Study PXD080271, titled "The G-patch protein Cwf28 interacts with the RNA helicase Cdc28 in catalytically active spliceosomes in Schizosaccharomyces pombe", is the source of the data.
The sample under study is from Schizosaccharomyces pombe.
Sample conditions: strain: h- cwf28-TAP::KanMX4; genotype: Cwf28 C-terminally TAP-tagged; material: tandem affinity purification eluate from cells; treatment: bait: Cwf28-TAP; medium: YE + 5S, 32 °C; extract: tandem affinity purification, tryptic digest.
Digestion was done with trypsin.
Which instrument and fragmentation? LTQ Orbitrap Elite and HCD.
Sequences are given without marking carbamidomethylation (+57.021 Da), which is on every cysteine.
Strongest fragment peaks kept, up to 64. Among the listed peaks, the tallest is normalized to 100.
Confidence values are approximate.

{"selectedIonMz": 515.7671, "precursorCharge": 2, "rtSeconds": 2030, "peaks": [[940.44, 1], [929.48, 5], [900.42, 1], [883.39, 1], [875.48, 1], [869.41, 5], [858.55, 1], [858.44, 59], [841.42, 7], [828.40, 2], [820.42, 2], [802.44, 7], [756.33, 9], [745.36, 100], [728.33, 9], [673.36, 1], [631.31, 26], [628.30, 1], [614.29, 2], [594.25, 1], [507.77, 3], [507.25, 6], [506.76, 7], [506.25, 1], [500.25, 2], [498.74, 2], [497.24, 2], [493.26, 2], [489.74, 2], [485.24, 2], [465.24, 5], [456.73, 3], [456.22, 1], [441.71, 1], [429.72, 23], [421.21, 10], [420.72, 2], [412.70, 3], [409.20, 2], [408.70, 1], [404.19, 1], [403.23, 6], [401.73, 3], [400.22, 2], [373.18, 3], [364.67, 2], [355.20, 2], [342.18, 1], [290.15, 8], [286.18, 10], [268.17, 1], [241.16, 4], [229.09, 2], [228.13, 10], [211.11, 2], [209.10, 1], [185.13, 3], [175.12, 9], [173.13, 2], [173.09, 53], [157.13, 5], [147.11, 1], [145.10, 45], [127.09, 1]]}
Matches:
#1 TAINNNIDR (prob. 0.99)
Formula: C41H71N15O16 | Monoisotopic mass: 1029.5203 Da | Precursor error: -0.7 ppm | Explained intensity: 86% | Protein: Pre-mRNA-splicing factor cwf24 (cwf24, Q9P6R8) | Taxon: Schizosaccharomyces pombe
Fragment matches:
- 145.10: a2
- 157.13: int. AI-CO
- 173.09: b2
- 175.12: y1
- 185.13: int. AI
- 228.13: int. IN
- 229.09: int. NN
- 268.17: b3-H2O
- 286.18: b3
- 290.15: y2
- 342.18: int. INN
- 364.67: y6-NH3++
- 373.18: y6++
- 400.22: b4
- 403.23: y3
- 420.72: y7-H2O++
- 421.21: y7-NH3++
- 429.72: y7++
- 456.22: int. INNN
- 456.73: y8-NH3++
- 465.24: y8++
- 500.25: y4-NH3
- 506.76: precursor-H2O++
- 507.25: precursor-NH3++
- 614.29: y5-NH3
- 628.30: b6
- 631.31: y5
- 728.33: y6-NH3
- 745.36: y6
- 841.42: y7-NH3
- 858.44: y7
- 929.48: y8